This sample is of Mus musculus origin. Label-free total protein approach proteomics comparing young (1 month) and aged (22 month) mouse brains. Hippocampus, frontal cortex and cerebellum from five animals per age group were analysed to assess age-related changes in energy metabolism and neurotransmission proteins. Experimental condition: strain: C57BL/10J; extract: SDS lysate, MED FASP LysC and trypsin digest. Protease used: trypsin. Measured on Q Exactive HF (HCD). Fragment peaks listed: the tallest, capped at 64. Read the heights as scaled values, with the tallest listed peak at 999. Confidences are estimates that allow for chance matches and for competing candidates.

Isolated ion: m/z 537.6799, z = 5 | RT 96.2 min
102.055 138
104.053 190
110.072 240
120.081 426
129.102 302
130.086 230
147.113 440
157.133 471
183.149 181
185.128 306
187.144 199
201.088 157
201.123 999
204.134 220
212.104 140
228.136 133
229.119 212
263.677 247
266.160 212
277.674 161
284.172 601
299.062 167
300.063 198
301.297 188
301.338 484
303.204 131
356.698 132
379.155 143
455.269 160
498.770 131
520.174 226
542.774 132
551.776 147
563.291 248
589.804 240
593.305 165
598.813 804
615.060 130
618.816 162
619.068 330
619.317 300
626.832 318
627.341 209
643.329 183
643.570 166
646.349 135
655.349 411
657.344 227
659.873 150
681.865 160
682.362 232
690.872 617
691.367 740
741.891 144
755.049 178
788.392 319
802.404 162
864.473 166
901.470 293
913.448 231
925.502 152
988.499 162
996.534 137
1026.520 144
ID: VQRAVCMLSNTTAIAEAWARLDHK
Match probability: 0.99
Alternative assignments: none in contention
Elemental formula: C115H190N36O34S2
Theoretical neutral mass: 2683.3687 Da
Mass error: -2.1 ppm
Bond coverage: 16 of 23
Precursor neutral mass: 2683.363 Da
Order not shown by the fragments: V1-Q2, R3-A4, W18-D22
Marked peaks: 147.113 [y1] | 284.172 [y2] | 925.502 [y7] | 996.534 [y8] | 498.770 [y8^2+] | 563.291 [y9^2+] | 598.813 [y10^2+] | 655.349 [y11^2+] | 690.872 [y12^2+] | 228.136 [b2] | 455.269 [b4] | 277.674 [b5^2+] | 657.344 [b6] | 788.392 [b7] | 901.470 [b8] | 988.499 [b9] | 551.776 [b10^2+] | 129.102 [y1-18] | 130.086 [y1-17] | 266.160 [y2-18] | 589.804 [y10-18^2+] | 646.349 [y11-18^2+] | 681.865 [y12-18^2+] | 682.362 [y12-17^2+] | 542.774 [b10-18^2+] | 593.305 [b11-18^2+] | 157.133 [internal-AI-28] | 185.128 [internal-AI] | 201.088 [internal-AE] | 201.123 [internal-LS] | 229.119 [internal-LD] | 102.055 [imm(E)] | 104.053 [imm(M)] | 110.072 [imm(H)]